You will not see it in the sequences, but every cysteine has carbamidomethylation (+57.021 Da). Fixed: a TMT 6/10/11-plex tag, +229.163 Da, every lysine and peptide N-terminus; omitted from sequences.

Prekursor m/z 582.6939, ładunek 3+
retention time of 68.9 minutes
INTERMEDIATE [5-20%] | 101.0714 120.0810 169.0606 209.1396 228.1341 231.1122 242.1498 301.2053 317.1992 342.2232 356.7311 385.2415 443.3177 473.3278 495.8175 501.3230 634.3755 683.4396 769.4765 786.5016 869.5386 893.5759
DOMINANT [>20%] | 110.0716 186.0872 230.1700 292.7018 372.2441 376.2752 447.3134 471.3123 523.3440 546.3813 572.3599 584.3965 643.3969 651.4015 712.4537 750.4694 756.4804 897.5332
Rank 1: AAVLQGQVVQFK
Match confidence: 0.99
Modified residues: only the fixed ones
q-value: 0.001
Species: Mus musculus
Neutral mass: 1745.060 Da
Order taken from the database: none
Peak assignments: 376.2752 = y1 | 523.3440 = y2 | 651.4015 = y3 | 750.4694 = y4 | 301.2053 = b1 | 372.2441 = b2 | 471.3123 = b3 | 584.3965 = b4 | 712.4537 = b5 | 769.4765 = b6 | 897.5332 = b7 | 634.3755 = y3-NH3 | 443.3177 = a3 | 869.5386 = a7 | 186.0872 = int. QG | 228.1341 = int. QV | 242.1498 = int. LQ | 101.0714 = imm Q | 120.0810 = imm F | 230.1700 = cleaved tag

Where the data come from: Sample: Mus musculus. Recorded for this sample: material: CD4+ T cell blasts; extract: streptavidin affinity purification; mixed: p110δ-AviTag vs control pull-down, unstimulated vs TCR-stimulated. Digestion enzyme: trypsin. Tandem mass spectra were obtained on Q Exactive Plus by means of HCD fragmentation.